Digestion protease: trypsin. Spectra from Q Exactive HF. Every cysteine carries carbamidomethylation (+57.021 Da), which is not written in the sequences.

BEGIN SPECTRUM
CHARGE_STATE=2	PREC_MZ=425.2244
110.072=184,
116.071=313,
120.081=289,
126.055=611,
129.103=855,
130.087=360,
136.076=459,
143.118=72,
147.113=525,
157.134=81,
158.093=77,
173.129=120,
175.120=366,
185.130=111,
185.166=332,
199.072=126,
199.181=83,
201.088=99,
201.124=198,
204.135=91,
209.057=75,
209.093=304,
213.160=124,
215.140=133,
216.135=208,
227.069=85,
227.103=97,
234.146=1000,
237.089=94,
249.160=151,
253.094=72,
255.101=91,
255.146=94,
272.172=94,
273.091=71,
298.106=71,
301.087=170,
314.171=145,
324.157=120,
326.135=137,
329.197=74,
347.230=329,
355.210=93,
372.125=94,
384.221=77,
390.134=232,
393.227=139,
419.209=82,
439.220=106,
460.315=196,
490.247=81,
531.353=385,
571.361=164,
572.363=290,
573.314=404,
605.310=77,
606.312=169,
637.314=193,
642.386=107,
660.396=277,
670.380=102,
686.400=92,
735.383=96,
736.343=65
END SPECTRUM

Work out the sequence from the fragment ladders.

Given a precursor m/z of 425.2244 and a charge of 2+, the neutral mass equals 848.434 Da.

Starting from water plus a proton (19.018), the y series reads from the C-terminus:
y1 147.113: +128.095 = K
y2 234.146: +87.033 = S
y3 347.230: +113.084 = L/I
y4 460.315: +113.085 = L/I
y5 531.353: +71.038 = A
y6 660.396: +129.043 = E
What is left from the last y ion to MH+: 189.05 = M(+15.99) with the terminal +42.01

The sequence assigned to this spectrum is (ac)-M(ox)EALISK, and its computed mass is 848.431 Da. The steps do not tell L from I, so the letters chosen there are not shown by the ladders.

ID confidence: fairly high, 90%
Fragment annotation:
  129.103 y1-H2O
  130.087 y1-NH3
  147.113 y1
  216.135 y2-H2O
  234.146 y2
  255.101 b2-CH4SO
  301.087 b2-H2O
  314.171 int. EAL
  326.135 b3-CH4SO
  347.230 y3
  372.125 b3-H2O
  390.134 b3
  393.227 parent-CH4SO++
  439.220 b4-CH4SO
  460.315 y4
  531.353 y5
  642.386 y6-H2O
  660.396 y6